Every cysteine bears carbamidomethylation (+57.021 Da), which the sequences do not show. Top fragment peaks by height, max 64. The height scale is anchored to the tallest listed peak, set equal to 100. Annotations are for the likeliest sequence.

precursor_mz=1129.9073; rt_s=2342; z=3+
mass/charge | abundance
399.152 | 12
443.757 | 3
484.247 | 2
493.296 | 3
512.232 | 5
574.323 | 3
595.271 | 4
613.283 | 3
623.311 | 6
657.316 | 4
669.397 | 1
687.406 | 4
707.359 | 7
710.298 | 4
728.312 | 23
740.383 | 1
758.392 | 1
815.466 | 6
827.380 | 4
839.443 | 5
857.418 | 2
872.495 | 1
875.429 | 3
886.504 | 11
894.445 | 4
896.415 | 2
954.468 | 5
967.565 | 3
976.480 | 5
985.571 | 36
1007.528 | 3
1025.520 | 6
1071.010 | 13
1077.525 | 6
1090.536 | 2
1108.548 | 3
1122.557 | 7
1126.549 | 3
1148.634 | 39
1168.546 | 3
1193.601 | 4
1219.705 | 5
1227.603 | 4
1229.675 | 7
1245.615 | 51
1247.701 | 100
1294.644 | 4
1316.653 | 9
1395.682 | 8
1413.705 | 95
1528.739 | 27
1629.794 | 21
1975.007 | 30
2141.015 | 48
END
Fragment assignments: 657.316 [y6], 875.429 [y8 +FA], 976.480 [y9 +T], 1077.525 [y10 +T], 1245.615 [y12 +PA], 623.311 [y12^2], 1316.653 [y13 +A], 1413.705 [y14 +P], 707.359 [y14^2], 1528.739 [y15 +D], 1629.794 [y16 +T], 2141.015 [y21], 1071.010 [y21^2], 574.323 [b6], 687.406 [b7 +I], 815.466 [b8 +Q], 886.504 [b9 +A], 443.757 [b9^2], 985.571 [b10 +V], 1148.634 [b11 +Y], 1247.701 [b12 +V], 1975.007 [b19], 857.418 [y8-H2O], 1227.603 [y12-H2O], 669.397 [b7-H2O], 967.565 [b10-H2O], 1219.705 [a12], 399.152 [int PADD], 613.283 [int PADDLT]
Sequences that fit:
* KGSITSIQAVYVPADDLTDPAPATTFAHLDATT (prob. 0.99)
Modifications: none; Molecular formula: C150H235N37O52; Organism: Arabidopsis thaliana; Precursor neutral mass: 3386.700 Da; Order not shown by the fragments: K1-S6, P13-L17, P22-A23, F26-A27, H28-T33

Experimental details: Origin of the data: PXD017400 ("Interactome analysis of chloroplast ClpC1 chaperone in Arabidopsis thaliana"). Sample: Arabidopsis thaliana. Sample conditions: material: rosette leaf, StrepTactin affinity eluate. Proteins were digested with trypsin. Spectra from Q Exactive.